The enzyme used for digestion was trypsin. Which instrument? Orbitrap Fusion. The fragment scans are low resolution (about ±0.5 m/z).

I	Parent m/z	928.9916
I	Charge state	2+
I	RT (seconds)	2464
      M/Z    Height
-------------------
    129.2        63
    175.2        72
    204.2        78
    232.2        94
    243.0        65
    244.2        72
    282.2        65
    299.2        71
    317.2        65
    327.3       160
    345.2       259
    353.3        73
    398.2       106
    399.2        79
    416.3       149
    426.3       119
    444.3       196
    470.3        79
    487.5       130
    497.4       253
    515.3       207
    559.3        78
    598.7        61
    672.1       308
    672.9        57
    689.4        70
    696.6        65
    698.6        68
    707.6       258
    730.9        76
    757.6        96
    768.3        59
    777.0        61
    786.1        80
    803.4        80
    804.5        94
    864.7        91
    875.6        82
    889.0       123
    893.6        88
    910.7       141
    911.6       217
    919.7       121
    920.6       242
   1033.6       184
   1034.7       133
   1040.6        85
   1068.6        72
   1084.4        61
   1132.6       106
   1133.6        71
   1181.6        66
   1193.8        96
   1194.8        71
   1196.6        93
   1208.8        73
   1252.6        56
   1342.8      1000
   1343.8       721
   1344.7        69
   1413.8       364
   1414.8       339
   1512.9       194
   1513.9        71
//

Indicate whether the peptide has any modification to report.
The answer is no.

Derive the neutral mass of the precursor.
That works out to 1855.969 Da: (m/z − 1.00728) × 2.

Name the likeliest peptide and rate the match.
SGSIVAPLVTEEDFHKK 99%

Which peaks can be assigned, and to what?
1342.8 (y11) | 1343.8 (y11 iso1) | 1413.8 (y12) | 1414.8 (y12 iso1) | 672.1 (y11++) | 345.2 (b4) | 707.6 (y12++ or b8-H2O) | 497.4 (b6-H2O) | 515.3 (b6) | 444.3 (b5) | 1512.9 (y13) | 1033.6 (y8) | 327.3 (b4-H2O) | 416.3 (a5) | 1034.7 (y8 iso1) | 487.5 (a6) | 426.3 (b5-H2O) | 1132.6 (y9) | 804.5 (y14-H2O++) | 232.2 (b3) | 803.4 (y6) | 204.2 (a3) | 559.3 (y4) | 1513.9 (y13 iso1) | 1133.6 (y9 iso1) | 698.6 (y12-H2O++) | 317.2 (a4) | 129.2 (y1-H2O)

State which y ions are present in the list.
y4, y6, y8, y9, y11, y12 and y13.

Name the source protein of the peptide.
Histidine--tRNA ligase, chloroplastic/mitochondrial (At3g46100, O82413), residues 50 to 66; number of other genes with the same peptide: 2.

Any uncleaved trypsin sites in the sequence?
The missed-cleavage count is 1, with no cut after K16.